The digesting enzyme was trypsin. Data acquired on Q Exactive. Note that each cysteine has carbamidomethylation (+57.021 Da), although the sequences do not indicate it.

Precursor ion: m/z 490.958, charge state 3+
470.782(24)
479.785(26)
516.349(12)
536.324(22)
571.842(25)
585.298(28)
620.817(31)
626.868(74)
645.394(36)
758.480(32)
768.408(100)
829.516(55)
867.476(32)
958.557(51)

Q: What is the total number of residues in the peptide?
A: 13 residues.

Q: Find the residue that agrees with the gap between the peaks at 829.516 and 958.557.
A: The separation is 129.041, consistent with glutamate (E) at residue mass 129.043.

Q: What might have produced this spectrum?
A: SLQALEAIEKLQK
Match confidence: 0.99

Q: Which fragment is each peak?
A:
470.782 → y8-H2O++
479.785 → y8++
516.349 → y4
536.324 → y9++
571.842 → y10++
626.868 → y11-H2O++
645.394 → y5
758.480 → y6
829.516 → y7
958.557 → y8

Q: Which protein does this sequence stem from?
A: Cell division protein FtsZ homolog 1, chloroplastic (FTSZ1, Q42545), residues 206 to 218.

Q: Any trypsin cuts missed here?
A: missed=1; after K10.

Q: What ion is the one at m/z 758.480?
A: Ion y6 is the peak at m/z 758.480: the last 6 residues (IEKLQK), charge 1+.

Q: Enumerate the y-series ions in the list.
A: y4, y5, y6, y7, y8, y9 and y10.